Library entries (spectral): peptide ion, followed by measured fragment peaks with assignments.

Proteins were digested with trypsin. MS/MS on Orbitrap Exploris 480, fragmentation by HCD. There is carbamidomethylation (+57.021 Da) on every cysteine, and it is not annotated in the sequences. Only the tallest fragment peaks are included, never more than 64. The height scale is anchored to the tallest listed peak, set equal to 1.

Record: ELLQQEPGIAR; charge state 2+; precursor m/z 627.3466
Mz 110.071, rel_int 0.035 | Mz 120.081, rel_int 0.049 | Mz 129.066, rel_int 0.041 | Mz 129.102, rel_int 0.138 | Mz 130.050, rel_int 0.040
Mz 130.086, rel_int 0.049 | Mz 131.118, rel_int 0.092 | Mz 136.075, rel_int 0.232 | Mz 143.118, rel_int 0.099, label GI-CO internal | Mz 147.076, rel_int 0.197
Mz 147.113, rel_int 0.083 | Mz 171.113, rel_int 0.049, label GI internal | Mz 175.119, rel_int 0.132, label y1 | Mz 178.053, rel_int 0.041 | Mz 197.128, rel_int 0.073
Mz 199.108, rel_int 0.054, label EP-CO internal | Mz 215.139, rel_int 0.480, label a2 | Mz 225.123, rel_int 0.112, label b2-H2O | Mz 226.119, rel_int 0.039 | Mz 227.102, rel_int 0.152, label EP internal
Mz 233.129, rel_int 0.035 | Mz 240.098, rel_int 0.095, label QE-H2O internal | Mz 242.150, rel_int 0.234, label LQ internal | Mz 243.134, rel_int 0.515, label b2 | Mz 244.129, rel_int 0.497
Mz 246.156, rel_int 0.161, label y2 | Mz 257.124, rel_int 0.081, label QQ internal | Mz 257.161, rel_int 0.035, label y5(2+) | Mz 258.108, rel_int 0.046, label QE internal | Mz 303.050, rel_int 0.441
Mz 333.188, rel_int 0.039 | Mz 338.207, rel_int 0.112, label b3-H2O | Mz 355.234, rel_int 0.040, label LLQ internal | Mz 356.217, rel_int 0.043, label b3 | Mz 369.140, rel_int 0.048
Mz 370.208, rel_int 0.038, label LQQ internal | Mz 386.167, rel_int 0.037, label QQE internal | Mz 416.261, rel_int 0.051, label y4 | Mz 440.734, rel_int 0.181, label y8-H2O(2+) | Mz 465.102, rel_int 0.092
Mz 466.265, rel_int 0.059, label b4-H2O | Mz 496.286, rel_int 0.052, label y5-NH3 | Mz 506.243, rel_int 0.035 | Mz 513.314, rel_int 1.000, label y5 | Mz 545.776, rel_int 0.298
Mz 594.326, rel_int 0.042, label b5-H2O | Mz 611.227, rel_int 0.065 | Mz 624.350, rel_int 0.049, label y6-H2O | Mz 634.340, rel_int 0.047 | Mz 642.356, rel_int 0.391, label y6
Mz 733.409, rel_int 0.039 | Mz 752.401, rel_int 0.079, label y7-H2O | Mz 753.386, rel_int 0.118, label y7-NH3 | Mz 770.415, rel_int 0.817, label y7 | Mz 782.370, rel_int 0.055
Mz 825.359, rel_int 0.043 | Mz 864.441, rel_int 0.106 | Mz 880.458, rel_int 0.054, label y8-H2O | Mz 881.447, rel_int 0.250, label y8-NH3 | Mz 898.473, rel_int 0.622, label y8
Mz 993.485, rel_int 0.098 | Mz 994.510, rel_int 0.050 | Mz 1011.556, rel_int 0.269, label y9 | Mz 1090.542, rel_int 0.045
Assignment confidence: secure